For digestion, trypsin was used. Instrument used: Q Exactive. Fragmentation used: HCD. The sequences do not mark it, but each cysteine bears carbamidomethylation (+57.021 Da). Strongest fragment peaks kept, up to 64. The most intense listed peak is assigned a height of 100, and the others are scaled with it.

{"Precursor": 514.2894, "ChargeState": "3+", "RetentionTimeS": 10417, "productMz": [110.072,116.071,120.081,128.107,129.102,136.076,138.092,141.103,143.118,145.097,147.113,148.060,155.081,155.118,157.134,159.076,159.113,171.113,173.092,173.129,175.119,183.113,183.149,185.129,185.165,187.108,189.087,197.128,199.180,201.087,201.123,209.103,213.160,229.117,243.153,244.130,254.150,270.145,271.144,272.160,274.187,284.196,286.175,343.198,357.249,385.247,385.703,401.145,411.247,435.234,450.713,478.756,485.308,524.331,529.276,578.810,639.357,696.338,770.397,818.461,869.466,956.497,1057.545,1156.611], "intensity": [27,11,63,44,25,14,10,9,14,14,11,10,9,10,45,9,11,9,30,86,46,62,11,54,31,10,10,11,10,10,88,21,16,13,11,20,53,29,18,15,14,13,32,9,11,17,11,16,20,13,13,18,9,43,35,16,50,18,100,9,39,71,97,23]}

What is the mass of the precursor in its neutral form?
1539.846 Da, the result of (m/z minus 1.00728) times 3.

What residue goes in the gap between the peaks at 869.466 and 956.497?
Peak-to-peak difference 87.031; matches serine (S), residue mass 87.032.

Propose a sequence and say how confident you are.
VTALLSSVMDLHVR
Estimated confidence: secure

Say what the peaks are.
110.072 (imm H), 145.097 (int TA-CO), 155.081 (int TA-H2O), 157.134 (int AL-CO), 159.113 (int SV-CO), 173.092 (int TA), 173.129 (a2+), 175.119 (y1+), 183.113 (b2-H2O+), 185.129 (int AL), 187.108 (int SV), 201.123 (b2+), 229.117 (int DL), 254.150 (b3-H2O+), 272.160 (b3+), 274.187 (y2+), 286.175 (int TAL), 357.249 (a4+), 385.247 (b4+), 385.703 (y6++), 411.247 (y3+), 435.234 (y7++), 478.756 (y8++), 524.331 (y4+), 578.810 (y10++), 639.357 (y5+), 770.397 (y6+), 869.466 (y7+), 956.497 (y8+), 1156.611 (y10+)

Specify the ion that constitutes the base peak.
m/z 770.397: y6+, the last 6 residues (MDLHVR), charge 1+.

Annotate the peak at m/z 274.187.
m/z 274.187: y2+, the last 2 residues (VR), charge 1+.

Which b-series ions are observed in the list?
b2, b3 and b4.

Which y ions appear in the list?
y1, y2, y3, y4, y5, y6, y7, y8 and y10.